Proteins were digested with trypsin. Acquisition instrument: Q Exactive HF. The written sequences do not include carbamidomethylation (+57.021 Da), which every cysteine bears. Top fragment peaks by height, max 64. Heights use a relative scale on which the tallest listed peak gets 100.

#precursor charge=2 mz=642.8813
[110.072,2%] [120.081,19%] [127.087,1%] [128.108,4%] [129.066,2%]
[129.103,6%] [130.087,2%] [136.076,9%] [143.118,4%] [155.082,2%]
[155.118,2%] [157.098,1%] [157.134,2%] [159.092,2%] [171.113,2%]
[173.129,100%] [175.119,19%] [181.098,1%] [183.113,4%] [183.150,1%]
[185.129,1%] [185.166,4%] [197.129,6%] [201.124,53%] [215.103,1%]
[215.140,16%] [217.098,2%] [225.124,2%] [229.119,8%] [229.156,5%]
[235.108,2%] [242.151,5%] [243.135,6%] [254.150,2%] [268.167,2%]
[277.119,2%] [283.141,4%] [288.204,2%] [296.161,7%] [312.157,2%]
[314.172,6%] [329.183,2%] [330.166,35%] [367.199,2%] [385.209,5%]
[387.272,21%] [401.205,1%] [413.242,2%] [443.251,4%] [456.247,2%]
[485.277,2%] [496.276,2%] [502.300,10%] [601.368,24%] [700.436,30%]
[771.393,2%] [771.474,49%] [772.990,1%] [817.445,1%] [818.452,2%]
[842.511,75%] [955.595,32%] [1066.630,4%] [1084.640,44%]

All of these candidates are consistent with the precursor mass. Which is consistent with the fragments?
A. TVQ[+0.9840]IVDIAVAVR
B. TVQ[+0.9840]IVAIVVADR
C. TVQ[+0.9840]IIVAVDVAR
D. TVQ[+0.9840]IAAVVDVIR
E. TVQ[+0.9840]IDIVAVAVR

Best fit: D

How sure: 99%
Explained peaks:
a2	173.129
y8	842.511
b2	201.124
y7	771.474
y10	1084.640
b3	330.166
y9	955.595
y6	700.436
y5	601.368
y3	387.272
y1	175.119
internal-Q[+0.9840]I-CO	215.140
y4	502.300
internal-VQ[+0.9840]	229.119
internal-Q[+0.9840]IA	314.172
internal-Q[+0.9840]I	243.135
internal-AAV	242.151
internal-Q[+0.9840]IAA	385.209
y10-H2O	1066.630
b4	443.251
internal-AV-CO	143.118
b2-H2O	183.113
internal-AV	171.113
y2	288.204
y4-NH3	485.277
internal-IA-CO	157.134
b5-H2O	496.276
b3-H2O	312.157
y8-NH3 2+	413.242
internal-VD	215.103
internal-IA	185.129